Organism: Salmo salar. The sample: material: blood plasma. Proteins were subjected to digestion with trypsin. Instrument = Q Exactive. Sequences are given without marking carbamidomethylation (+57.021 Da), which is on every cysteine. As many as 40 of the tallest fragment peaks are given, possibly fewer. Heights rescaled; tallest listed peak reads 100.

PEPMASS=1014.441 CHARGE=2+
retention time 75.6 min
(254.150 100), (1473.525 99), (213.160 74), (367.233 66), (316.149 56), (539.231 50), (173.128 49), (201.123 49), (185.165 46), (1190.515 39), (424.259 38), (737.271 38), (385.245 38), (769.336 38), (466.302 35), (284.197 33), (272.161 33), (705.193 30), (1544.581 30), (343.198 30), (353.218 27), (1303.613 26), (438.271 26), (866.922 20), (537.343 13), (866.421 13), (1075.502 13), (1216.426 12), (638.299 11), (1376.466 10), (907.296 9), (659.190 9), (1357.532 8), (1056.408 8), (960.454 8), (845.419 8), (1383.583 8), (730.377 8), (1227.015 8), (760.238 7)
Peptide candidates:
- IVATVAPCCS[Formyl]GDMVTCMK (good, 85%)
Elemental formula: C81H138N22O28S5; Share of listed intensity explained: 73%; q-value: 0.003; Stretches of unproven order: I1-V2, S10-D12, T15-K18
Annotated peaks: int VAT-H2O 254.15, y12 1473.53, b2 213.16, b4-H2O 367.23, y4 539.23, int TV-CO 173.13, int TV 201.12, a2 185.17, y12(2+) 737.27, b4 385.25, y6 769.34, b5-H2O 466.30, b3 284.20, int VAT 272.16, int PCCS[Formyl]GD 705.19, y13 1544.58, int ATVA 343.20, b6-H2O 537.34, y10 1216.43, y5 638.30, y11 1376.47, y9 1056.41